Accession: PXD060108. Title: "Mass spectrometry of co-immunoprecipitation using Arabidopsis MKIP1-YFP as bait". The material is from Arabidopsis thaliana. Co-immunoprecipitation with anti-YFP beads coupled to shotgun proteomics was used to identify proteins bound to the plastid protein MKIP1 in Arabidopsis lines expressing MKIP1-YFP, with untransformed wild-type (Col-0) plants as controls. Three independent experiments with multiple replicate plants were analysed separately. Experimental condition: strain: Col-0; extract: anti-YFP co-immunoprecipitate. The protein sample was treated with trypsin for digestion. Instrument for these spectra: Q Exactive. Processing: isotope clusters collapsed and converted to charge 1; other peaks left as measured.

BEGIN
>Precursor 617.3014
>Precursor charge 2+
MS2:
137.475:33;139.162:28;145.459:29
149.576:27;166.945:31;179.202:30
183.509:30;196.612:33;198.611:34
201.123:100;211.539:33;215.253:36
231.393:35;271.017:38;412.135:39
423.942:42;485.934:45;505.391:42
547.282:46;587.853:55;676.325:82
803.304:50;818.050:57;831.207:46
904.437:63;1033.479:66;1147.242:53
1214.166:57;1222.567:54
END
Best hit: LSEDLEQNASK
Estimated confidence: highly likely, 90%
Could also be: -
Cleavages seen: 4 of 10
Residues whose order the peaks leave open: L1-S2, D4-L5, Q7-K11
Peak assignments: b2 = 201.123 | y5 = 547.282 | y6 = 676.325 | y8 = 904.437 | y9 = 1033.479